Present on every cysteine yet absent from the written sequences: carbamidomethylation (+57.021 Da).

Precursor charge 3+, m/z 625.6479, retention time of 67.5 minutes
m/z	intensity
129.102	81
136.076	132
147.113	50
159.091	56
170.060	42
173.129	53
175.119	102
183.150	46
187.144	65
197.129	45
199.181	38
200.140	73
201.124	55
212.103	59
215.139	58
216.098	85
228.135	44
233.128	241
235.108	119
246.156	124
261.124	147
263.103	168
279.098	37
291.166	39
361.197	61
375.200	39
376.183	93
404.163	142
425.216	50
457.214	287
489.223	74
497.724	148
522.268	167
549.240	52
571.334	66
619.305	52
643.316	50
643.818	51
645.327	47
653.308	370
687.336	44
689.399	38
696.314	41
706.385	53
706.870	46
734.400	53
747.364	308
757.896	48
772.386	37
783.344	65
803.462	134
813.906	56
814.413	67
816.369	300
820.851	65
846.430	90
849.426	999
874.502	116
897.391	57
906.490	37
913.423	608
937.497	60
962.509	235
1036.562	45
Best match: GFRPLYDIPYMFEAR
Match confidence: 99%
Modified residues: none; Molecular formula: C89H127N21O22S; Intensity explained: 55%; Bond coverage: 11 of 14; Residues whose order the peaks leave open: G1-R3, P4-L5
Assignments:
849.426: b_7
913.423: y_7
653.308: y_5
816.369: y_6
457.214: y_7 2+
233.128: internal-PY-CO
962.509: b_8
522.268: y_4
261.124: internal-PY
136.076: imm. Y
246.156: y_2
175.119: y_1
571.334: b_5
361.197: b_3
734.400: b_6
425.216: b_7 2+
375.200: y_3
279.098: internal-YD

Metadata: Species of origin: Psylliodes chrysocephalus. Recorded for this sample: material: whole body, adult females (pool of 4). Proteins were proteolysed with trypsin. These are HCD spectra acquired on Q Exactive.